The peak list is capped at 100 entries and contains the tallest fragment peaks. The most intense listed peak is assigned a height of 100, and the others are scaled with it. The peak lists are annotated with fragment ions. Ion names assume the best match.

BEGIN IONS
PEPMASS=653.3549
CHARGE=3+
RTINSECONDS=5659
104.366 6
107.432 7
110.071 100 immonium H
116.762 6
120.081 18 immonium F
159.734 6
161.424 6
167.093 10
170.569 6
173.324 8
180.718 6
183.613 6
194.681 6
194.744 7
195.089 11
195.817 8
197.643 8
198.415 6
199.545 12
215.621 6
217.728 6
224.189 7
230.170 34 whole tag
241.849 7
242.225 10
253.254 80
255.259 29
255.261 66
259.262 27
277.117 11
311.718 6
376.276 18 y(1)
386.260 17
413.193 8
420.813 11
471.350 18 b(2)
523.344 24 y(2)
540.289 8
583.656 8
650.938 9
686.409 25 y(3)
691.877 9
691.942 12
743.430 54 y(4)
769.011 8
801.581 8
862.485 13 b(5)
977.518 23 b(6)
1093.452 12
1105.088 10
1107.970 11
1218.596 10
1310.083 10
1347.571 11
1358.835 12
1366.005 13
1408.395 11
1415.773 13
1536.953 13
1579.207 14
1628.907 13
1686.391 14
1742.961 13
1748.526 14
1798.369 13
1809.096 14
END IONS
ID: LK[TMT6plex]FEDDTHGYFK[TMT6plex]
P(correct): 99%
Close rivals: none close
Modified residues: a TMT 6/10/11-plex tag on K2 and a TMT 6/10/11-plex tag on K12 | Elemental formula: C86[13C]8H138N18[15N]2O25 | Calculated monoisotopic mass: 1957.0351 Da | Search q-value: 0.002 | Precursor neutral mass: 1957.043 Da

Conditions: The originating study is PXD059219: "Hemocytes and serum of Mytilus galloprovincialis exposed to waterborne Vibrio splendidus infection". The sample analysed here came from Mytilus galloprovincialis. The protease here was trypsin. Instrument | LTQ Orbitrap Elite.